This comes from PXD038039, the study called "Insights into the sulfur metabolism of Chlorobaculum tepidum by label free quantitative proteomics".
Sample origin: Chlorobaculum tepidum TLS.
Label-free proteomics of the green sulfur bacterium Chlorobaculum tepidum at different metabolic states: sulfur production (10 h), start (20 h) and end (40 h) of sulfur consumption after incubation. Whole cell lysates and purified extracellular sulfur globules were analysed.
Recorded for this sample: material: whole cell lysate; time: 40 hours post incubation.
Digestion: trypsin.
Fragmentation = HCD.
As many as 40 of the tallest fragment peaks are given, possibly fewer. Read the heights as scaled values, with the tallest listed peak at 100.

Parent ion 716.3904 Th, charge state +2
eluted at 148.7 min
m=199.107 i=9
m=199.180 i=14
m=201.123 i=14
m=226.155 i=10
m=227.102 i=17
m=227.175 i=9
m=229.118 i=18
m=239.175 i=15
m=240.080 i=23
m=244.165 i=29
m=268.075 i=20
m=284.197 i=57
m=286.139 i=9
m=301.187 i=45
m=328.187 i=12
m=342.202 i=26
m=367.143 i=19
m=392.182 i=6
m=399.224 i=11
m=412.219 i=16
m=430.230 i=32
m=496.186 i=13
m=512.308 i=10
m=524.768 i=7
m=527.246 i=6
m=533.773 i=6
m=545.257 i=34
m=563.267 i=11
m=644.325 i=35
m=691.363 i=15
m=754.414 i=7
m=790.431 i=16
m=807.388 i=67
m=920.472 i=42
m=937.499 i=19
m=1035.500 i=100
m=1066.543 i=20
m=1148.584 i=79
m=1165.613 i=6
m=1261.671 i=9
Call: GLILDIYVDEGPK (confidence 99%)
PTMs: none
Elemental formula: C66H106N14O21
Precursor error: +0.4 ppm
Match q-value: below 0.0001
Protein match: Outer membrane protein assembly factor BamA (CT0266, Q8KFQ6)
Measured neutral mass: 1430.766 Da
Peaks accounted for:
244.165	y2
301.187	y3
430.230	y4
545.257	y5
644.325	y6
807.388	y7
920.472	y8
1035.500	y9
1148.584	y10
1261.671	y11
284.197	b3
512.308	b5
226.155	y2-H2O
412.219	y4-H2O
527.246	y5-H2O
199.180	internal LI-CO
201.123	internal LD-CO
227.175	internal LI
229.118	internal LD
342.202	internal ILD
392.182	internal DIY